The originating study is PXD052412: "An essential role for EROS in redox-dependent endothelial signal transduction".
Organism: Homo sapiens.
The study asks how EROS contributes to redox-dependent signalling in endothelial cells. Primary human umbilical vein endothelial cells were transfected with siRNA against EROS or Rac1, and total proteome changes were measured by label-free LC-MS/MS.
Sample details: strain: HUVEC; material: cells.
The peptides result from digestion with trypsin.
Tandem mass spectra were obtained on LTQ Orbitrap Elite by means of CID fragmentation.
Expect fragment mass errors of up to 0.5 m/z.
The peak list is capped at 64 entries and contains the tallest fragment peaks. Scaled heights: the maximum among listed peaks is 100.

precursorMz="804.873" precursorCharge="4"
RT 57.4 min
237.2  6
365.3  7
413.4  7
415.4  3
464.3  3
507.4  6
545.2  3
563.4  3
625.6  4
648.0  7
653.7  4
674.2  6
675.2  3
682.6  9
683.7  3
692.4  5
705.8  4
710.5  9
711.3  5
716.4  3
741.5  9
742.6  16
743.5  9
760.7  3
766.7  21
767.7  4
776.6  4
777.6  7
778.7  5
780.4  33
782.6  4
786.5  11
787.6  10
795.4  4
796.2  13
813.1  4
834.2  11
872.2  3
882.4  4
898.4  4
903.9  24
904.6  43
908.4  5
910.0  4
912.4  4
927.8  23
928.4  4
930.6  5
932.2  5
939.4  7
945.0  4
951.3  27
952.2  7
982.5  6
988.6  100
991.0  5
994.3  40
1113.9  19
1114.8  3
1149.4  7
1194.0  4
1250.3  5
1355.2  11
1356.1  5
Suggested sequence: VHQAAPLSDAPHDDAHGNFQYDHEAFLGR as its M+1 isotope
Est. probability: 0.85
PTMs: none | Intensity explained: 29% | Cleavages seen: 12 of 28 | Protein: Reticulocalbin-3 (RCN3, Q96D15) | Residues: 34-62 | Neutral mass: 3215.463 Da (M+1 peak) | Order not shown by the fragments: V1-H2, P6-L7, S8-D9, H12-F19, Q20-D22, A25-R29
Peak identities:
| m/z | ion |
|---|---|
| 951.3 | y26(3+) |
| 903.9 | y24(3+) |
| 927.8 | y25(3+) |
| 766.7 | y20(3+) |
| 1113.9 | y19(2+) |
| 1355.2 | y24(2+) |
| 786.5 | b8-H2O |
| 710.5 | y18(3+) |
| 365.3 | b3 |
| 237.2 | b2 |
| 507.4 | b5 |
| 692.4 | y6 |
| 991.0 | b19(2+) |
| 1250.3 | y22(2+) |
| 1194.0 | b22(2+) |
| 563.4 | y5 |
| 415.4 | y7(2+) |